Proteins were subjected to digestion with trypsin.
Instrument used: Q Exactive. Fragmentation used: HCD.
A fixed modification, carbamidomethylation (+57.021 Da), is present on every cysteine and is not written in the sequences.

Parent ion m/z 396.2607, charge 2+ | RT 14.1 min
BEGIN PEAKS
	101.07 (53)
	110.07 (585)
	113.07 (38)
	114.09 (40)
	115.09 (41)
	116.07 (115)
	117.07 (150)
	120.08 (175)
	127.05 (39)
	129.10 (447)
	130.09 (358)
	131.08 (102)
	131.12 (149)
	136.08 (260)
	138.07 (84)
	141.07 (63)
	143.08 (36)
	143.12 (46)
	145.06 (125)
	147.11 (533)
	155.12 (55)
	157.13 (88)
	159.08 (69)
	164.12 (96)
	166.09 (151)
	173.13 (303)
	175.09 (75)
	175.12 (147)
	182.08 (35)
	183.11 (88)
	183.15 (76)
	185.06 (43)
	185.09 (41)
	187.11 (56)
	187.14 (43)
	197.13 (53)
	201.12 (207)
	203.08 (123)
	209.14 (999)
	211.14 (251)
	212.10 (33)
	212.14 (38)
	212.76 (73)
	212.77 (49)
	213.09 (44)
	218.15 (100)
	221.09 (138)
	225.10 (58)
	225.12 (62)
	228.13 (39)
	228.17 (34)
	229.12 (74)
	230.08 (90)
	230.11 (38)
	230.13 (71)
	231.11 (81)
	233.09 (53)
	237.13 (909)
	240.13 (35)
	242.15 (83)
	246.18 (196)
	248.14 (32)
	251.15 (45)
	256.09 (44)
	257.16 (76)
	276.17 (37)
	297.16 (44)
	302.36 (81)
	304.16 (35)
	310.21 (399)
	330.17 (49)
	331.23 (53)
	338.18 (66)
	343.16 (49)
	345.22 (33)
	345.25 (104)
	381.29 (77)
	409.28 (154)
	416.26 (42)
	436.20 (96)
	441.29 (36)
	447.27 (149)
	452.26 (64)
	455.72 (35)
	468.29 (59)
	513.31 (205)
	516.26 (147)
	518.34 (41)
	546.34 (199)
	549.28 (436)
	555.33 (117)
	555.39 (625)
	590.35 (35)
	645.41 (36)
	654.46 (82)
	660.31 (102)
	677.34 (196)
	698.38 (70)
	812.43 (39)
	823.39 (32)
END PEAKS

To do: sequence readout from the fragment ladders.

The precursor m/z of 396.2607 at charge 2+ translates to a neutral mass of 790.507 Da.

Reading from the C-terminal end, the y series starts at water plus a proton (19.018):
y1 147.11: +128.09 = K
y2 246.18: +99.07 = V
y3 345.25: +99.07 = V
y5 555.39: +210.14 = a gap consistent with L/I + P
y6 654.46: +99.07 = V
Final y -> MH+: 137.05 = H

b ions read from the N-terminal end; the starting point is a proton (1.007):
b2 237.13: +236.12 = a gap consistent with H + V
b4 447.27: +210.14 = a gap consistent with L/I + P
b5 546.34: +99.07 = V
b6 645.41: +99.07 = V
Last b -> MH+ - H2O (whole peptide): 128.09 = K

That gives HV[210.14]VVK; these steps do not settle the rest.

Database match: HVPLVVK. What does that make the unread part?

PL accounts for the 210.14 gap (calc. 210.137).
Calculated mass 790.507 Da; observed 790.507 Da.

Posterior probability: 98%
Peak labels: 209.14 a2; 237.13 b2; 555.39 y5; 110.07 immonium H; 147.11 y1; 129.10 y1-H2O; 310.21 VPL internal; 130.09 y1-NH3; 546.34 b5; 246.18 y2; 409.28 VPLV internal; 447.27 b4; 345.25 y3; 654.46 y6; 518.34 a5; 645.41 b6; 228.17 y2-H2O